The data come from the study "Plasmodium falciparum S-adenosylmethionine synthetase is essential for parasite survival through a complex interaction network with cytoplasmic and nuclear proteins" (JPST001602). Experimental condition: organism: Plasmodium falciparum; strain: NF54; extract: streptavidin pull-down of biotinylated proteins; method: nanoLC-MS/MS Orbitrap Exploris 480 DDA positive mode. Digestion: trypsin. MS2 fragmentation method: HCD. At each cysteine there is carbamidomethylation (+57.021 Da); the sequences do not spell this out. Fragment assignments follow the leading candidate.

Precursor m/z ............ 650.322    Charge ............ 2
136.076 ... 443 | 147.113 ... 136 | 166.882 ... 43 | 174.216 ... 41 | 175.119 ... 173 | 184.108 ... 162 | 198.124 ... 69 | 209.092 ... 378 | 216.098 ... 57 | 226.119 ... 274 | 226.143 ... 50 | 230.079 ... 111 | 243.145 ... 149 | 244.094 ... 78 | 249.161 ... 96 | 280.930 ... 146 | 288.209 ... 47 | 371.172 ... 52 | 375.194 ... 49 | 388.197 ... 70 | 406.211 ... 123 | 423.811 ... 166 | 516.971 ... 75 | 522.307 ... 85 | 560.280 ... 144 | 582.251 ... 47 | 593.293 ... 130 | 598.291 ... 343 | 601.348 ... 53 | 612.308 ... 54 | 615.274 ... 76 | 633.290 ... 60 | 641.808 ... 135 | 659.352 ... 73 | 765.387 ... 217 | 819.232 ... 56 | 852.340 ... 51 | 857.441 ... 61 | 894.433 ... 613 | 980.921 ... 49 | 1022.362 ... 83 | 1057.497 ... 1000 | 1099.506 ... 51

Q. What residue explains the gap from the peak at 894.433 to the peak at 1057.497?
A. Observed difference: 163.064. Matching residue: tyrosine (Y). Residue mass: 163.063.

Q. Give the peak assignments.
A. immonium Y 136.076, y1 175.119, internal-EN-CO 216.098, b2-NH3 226.119, b2 243.145, internal-EN 244.094, b3-H2O 388.197, b3 406.211, y4 522.307, y9^2 593.293, precursor-NH3^2 641.808, y6 765.387, y7 894.433, y8 1057.497

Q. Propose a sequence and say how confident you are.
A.
1. NKYENESFIR (firm)

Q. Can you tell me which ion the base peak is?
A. The signal at m/z 1057.497 is annotated y8: the last 8 residues (YENESFIR), charge 1+.

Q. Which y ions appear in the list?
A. y1, y4, y6, y7, y8 and y9.

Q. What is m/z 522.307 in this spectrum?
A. The annotation at m/z 522.307 is y4, which stands for the last 4 residues (SFIR), charge 1+.

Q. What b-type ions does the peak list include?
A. b2 and b3.